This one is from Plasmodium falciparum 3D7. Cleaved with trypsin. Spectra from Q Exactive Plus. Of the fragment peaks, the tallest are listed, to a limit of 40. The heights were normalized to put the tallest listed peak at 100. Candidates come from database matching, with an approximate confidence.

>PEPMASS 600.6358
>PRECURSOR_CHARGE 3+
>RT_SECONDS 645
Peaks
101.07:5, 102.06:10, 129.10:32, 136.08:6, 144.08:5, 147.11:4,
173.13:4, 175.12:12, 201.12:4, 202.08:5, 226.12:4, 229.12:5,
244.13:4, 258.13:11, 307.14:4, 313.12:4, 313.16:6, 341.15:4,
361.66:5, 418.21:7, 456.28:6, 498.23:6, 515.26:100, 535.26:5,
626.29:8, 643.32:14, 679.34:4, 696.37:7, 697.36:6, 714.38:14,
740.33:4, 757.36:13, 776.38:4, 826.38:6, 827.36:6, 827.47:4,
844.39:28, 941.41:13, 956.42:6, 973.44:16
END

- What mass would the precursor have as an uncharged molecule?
  Mass (neutral) 1798.886 Da, computed as (m/z − 1.00728) × 3.

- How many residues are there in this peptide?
  Residue count: 16.

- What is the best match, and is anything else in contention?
  IDKVNGSIESNQPNER (prob. 0.99)

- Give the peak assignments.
  y1 at 175.12, y3 at 418.21, y4 at 515.26, y4++ at 258.13, y5 at 643.32, y6 at 757.36, y7 at 844.39, y8 at 973.44, b2 at 229.12, b4 at 456.28, b7 at 714.38, y4-NH3 at 498.23, y5-NH3 at 626.29, y5-H2O++ at 313.16, y6-NH3 at 740.33, y7-H2O at 826.38, y7-NH3 at 827.36, y8-NH3 at 956.42, y9-NH3++ at 535.26, b7-H2O at 696.37, a2 at 201.12, int(SN) at 202.08, int(QP) at 226.12, int(DK) at 244.13, int(PNE) at 341.15, imm(Q) at 101.07, imm(E) at 102.06

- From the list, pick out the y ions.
  y1, y3, y4, y5, y6, y7 and y8.

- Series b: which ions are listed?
  b2, b4 and b7.